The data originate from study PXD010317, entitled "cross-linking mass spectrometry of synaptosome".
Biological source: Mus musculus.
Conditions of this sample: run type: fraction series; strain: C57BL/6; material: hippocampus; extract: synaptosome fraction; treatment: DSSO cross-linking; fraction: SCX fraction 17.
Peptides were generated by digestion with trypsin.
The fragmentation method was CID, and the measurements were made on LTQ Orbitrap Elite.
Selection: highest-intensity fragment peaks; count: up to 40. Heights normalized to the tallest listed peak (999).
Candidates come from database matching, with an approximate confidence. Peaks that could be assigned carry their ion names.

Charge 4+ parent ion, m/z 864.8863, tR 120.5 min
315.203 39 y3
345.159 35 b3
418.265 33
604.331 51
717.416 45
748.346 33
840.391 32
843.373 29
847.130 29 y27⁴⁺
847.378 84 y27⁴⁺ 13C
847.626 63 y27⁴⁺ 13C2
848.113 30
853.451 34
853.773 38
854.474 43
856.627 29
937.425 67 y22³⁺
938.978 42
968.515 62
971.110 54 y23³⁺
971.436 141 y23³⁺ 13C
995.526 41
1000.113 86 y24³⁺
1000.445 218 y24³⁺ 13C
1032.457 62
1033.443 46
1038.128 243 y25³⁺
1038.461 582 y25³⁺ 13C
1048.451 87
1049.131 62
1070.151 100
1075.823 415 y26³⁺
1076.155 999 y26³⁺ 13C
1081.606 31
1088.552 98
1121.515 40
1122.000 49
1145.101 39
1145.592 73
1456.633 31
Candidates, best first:
1. AC(cam)LNSTYEYIFNNC(cam)HELYGREYQTDPAK (0.90)
Error: -0.8 ppm
Bonds covered: 7 of 27
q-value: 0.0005
Protein: Protein unc-13 homolog A (Unc13a, Q4KUS2)
Observed mass: 3455.516 Da
Order not fixed by the main ion series: Y7-D25, P26-K28